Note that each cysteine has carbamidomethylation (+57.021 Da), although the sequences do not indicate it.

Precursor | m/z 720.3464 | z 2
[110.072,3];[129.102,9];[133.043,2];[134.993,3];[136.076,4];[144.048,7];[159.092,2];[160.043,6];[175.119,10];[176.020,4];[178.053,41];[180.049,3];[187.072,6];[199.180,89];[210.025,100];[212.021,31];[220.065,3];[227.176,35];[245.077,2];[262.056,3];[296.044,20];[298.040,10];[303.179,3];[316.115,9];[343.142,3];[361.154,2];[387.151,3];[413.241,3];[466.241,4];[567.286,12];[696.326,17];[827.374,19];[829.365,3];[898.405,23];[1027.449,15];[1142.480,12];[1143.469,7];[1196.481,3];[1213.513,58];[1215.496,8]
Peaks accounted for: imm. Y 136.076; y1 175.119; internal AD 187.072; a2 199.180; b2 227.176; internal DE 245.077; y2 303.179; internal ADE 316.115; internal ADEA 387.151; b4 413.241; y3 466.241; y4 567.286; y5 696.326; y6 827.374; y7 898.405; y8 1027.449; y9 1142.480; y10-17 1196.481; y10 1213.513
First choice: LIADEAMETYQR (confidence 99%)
Calculated mass: 1438.6762 Da
Mass error: +1.4 ppm
Explained intensity: 55%
Cleavages seen: 10 of 11

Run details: enzyme=trypsin. Spectra were acquired on Orbitrap Fusion. Fragment peaks have been charge-reduced to 1+ wherever their charge could be determined.